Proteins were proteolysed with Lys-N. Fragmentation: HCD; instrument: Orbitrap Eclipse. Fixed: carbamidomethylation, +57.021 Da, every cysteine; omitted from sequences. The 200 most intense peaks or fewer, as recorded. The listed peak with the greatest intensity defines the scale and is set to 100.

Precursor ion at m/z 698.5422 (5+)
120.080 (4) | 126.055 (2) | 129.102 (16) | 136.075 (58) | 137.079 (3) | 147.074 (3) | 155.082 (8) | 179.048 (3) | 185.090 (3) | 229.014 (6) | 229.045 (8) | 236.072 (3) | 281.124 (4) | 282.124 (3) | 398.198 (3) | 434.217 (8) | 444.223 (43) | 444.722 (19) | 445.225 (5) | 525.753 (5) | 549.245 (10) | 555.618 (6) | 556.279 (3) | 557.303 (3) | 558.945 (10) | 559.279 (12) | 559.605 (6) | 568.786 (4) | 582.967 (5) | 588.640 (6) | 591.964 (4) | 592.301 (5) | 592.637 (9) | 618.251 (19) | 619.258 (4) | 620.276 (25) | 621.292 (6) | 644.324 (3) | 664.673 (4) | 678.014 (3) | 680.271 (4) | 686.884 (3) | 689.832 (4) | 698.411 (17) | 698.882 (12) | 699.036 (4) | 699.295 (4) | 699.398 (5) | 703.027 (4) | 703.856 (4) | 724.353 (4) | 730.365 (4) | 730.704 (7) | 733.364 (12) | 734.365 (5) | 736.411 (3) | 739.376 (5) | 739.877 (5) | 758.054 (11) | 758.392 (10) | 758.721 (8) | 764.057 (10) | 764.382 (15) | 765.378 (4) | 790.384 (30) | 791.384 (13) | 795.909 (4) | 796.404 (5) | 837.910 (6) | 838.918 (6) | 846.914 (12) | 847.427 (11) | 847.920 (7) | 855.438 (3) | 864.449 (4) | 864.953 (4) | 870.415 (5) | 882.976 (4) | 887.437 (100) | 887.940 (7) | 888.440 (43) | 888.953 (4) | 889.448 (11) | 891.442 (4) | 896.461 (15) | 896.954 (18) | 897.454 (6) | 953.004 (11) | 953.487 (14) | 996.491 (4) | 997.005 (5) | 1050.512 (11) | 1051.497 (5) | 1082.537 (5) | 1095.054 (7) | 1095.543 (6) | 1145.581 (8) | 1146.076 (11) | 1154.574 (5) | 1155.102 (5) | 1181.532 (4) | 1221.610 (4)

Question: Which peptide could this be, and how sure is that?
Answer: KCDVDIRKDLYANTVLSGGTTMYPGIADRMQ
Chance of being right: 0.99
Could also be: none found

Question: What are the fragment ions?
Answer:
887.437: b7
136.075: imm Y
444.223: b7^2+
888.440: b7 iso1
790.384: y7
620.276: y5
618.251: b5
444.722: b7^2+ iso1
896.461: b15^2+
791.384: y7 iso1
846.914: b14^2+
733.364: y6
953.004: b16^2+
1050.512: y9
889.448: b7 iso2
1146.076: b21-H2O^2+ iso1
549.245: y4
155.082: internal-PG
434.217: y3
1145.581: b21-H2O^2+
1095.054: b20-H2O^2+
837.910: b14-H2O^2+
739.376: b12^2+
796.404: b13^2+
1154.574: b21^2+
870.415: b7-NH3
734.365: y6 iso1
525.753: y9^2+
739.877: b12^2+ iso1
445.225: b7^2+ iso2
664.673: b17^3+
730.365: b12-H2O^2+
996.491: b17^2+
703.856: b11^2+
1181.532: y10
619.258: b5 iso1
137.079: imm Y iso1
147.074: y1

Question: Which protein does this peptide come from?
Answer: Actin, cytoplasmic 2 (ACTG1, P63261), residues 284 to 314 (not unique: other genes encoding it, 1).

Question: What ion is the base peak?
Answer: mz=887.437; ion=b7; description=the first 7 residues (KCDVDIR), charge 1+

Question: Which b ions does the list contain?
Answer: b5, b7, b11, b12, b13, b14, b15, b16, b17 and b21.

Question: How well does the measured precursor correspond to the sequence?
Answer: theoretical_mz=698.5452; error=-4.3 ppm.